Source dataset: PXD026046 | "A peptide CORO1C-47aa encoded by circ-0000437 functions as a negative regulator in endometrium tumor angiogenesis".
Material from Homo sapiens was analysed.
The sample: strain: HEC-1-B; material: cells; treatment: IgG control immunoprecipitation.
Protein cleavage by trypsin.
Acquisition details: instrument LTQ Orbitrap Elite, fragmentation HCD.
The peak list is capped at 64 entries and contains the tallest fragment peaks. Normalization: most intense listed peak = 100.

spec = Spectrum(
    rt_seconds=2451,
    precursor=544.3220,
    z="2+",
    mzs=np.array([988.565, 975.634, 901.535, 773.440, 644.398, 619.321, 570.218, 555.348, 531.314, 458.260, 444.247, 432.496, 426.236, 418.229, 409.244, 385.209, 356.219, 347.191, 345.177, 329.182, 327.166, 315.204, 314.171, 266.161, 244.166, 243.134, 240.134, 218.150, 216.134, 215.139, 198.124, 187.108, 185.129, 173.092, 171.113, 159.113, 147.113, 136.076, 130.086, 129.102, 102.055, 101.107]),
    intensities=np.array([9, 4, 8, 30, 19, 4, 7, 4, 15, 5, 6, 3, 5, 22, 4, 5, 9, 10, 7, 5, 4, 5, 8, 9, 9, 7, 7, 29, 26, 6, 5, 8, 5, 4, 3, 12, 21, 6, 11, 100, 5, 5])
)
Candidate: VSKEILAEAK
Assignment confidence: 99%
Runners-up: none close
Mods: none | Elemental formula: C48H86N12O16 | Calculated monoisotopic mass: 1086.6285 Da | Matched intensity: 89% | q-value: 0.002 | Neutral mass: 1086.629 Da | Residues the ladder does not order: none
Annotation: y1-H2O at 129.10 | y7 at 773.44 | y2 at 218.15 | int(SK) at 216.13 | y4 at 418.23 | y1 at 147.11 | y6 at 644.40 | y5 at 531.31 | a2 at 159.11 | y1-NH3 at 130.09 | y3 at 347.19 | int(EIL) at 356.22 | y5²⁺ at 266.16 | y9 at 988.57 | y8 at 901.54 | int(LAE) at 314.17 | b2 at 187.11 | int(SKE) at 345.18 | int(EI) at 243.13 | b4 at 444.25 | int(EI-CO) at 215.14 | int(LAEA) at 385.21 | y3-H2O at 329.18 | b4-H2O at 426.24 | int(LA) at 185.13 | int(SKEI) at 458.26 | immonium E at 102.06 | int(SK-H2O) at 198.12 | b3 at 315.20 | immonium K at 101.11 | int(SKE-H2O) at 327.17